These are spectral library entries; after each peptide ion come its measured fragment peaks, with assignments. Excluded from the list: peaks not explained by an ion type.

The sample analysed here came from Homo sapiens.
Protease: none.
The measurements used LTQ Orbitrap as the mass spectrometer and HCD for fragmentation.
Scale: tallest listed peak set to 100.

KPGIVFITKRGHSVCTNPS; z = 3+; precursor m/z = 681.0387
110.071 9 immonium H
120.080 5 immonium F
185.091 4 y2-18
203.102 100 y2
226.154 10 b2
268.164 15 internal PGI
367.232 7 internal PGIV
396.259 6 b4
495.327 4 b5
514.300 5 internal PGIVF
711.421 4 b13(2+)
755.475 4 b7
760.954 6 b14(2+)
812.456 5 b15(2+)
853.983 5 b16-18(2+)
854.478 7 b16-18(2+) isotope
862.987 4 b16(2+)
863.482 6 b16(2+) isotope
910.998 9 b17-18(2+)
911.495 17 b17-17(2+)
920.004 44 b17(2+)
Confidence: 0.99